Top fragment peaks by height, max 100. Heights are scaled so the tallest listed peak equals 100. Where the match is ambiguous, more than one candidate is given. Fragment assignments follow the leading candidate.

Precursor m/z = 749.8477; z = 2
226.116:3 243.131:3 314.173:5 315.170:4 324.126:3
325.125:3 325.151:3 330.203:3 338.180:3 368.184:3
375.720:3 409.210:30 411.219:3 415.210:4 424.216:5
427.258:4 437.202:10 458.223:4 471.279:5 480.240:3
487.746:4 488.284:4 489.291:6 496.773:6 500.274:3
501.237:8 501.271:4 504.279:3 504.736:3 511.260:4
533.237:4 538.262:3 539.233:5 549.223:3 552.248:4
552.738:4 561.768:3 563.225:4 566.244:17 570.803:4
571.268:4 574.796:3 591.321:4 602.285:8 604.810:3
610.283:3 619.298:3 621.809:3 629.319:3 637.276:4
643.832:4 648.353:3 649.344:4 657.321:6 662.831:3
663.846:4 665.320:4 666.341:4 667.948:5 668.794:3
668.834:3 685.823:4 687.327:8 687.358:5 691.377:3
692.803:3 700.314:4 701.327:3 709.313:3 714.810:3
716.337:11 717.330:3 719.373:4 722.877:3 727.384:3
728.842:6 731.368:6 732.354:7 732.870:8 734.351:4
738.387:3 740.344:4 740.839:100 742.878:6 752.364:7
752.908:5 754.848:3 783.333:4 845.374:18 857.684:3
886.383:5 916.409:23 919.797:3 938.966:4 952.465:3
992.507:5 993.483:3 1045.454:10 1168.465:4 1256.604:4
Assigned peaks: y2 +YR at 338.180 | y3 +Y at 501.237 | y4 +T at 602.285 | y5 +N at 716.337 | y6 +E at 845.374 | y7 +A at 916.409 | y8 +E at 1045.454 | y10^2 +DI at 637.276 | y11^2 +P at 685.823 | b2 +QP at 226.116 | b7 at 783.333 | y9-17^2 at 571.268 | b4-17 at 437.202 | b5-17 at 566.244 | precursor-18^2 at 740.839
Best candidate: QPDIEAENTYYR (0.99)
PTMs: none; Elemental formula: C65H95N17O24; Precursor error: +4.8 ppm; Explained intensity: 38%; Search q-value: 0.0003; Observed mass: 1497.681 Da

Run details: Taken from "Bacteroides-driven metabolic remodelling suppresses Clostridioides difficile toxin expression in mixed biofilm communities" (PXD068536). The material is from Phocaeicola dorei CL02T00C15. Biofilms in SAB+ medium under anaerobic conditions; tryptic digestion; label-free nanoLC (C18 PepSep) coupled to timsTOF Pro in DDA-PASEF mode. Sample details: strain: CL02T00C15; medium: SAB+ broth. The proteins underwent trypsin digestion. Data were collected on timsTOF Pro.